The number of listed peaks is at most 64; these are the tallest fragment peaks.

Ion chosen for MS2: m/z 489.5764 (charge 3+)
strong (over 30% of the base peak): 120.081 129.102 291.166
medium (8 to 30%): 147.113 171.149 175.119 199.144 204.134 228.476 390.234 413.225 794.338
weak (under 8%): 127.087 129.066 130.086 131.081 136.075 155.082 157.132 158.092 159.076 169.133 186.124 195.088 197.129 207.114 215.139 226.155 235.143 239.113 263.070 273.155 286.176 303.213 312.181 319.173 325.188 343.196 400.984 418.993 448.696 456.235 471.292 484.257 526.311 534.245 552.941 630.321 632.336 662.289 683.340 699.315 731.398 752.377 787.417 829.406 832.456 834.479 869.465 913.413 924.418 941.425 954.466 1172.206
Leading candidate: SFRDSSNFITHR
Posterior probability: 0.99
Modified residues: none; Explained intensity: 21%; Bond coverage: 6 of 11; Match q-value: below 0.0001; Neutral mass: 1465.707 Da; Order not shown by the fragments: S1-S6
Peak annotations: [(120.081, "F immonium"), (158.092, "y1-NH3"), (175.119, "y1"), (207.114, "y3++"), (312.181, "y2"), (413.225, "y3"), (526.311, "y4"), (662.289, "b6-H2O"), (787.417, "y6"), (794.338, "b7"), (913.413, "a8"), (941.425, "b8")]

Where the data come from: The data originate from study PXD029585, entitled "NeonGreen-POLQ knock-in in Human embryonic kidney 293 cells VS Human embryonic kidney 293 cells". Sample species: Homo sapiens. The digest was prepared with trypsin. The fragmentation method was HCD, and the measurements were made on Orbitrap Exploris 480.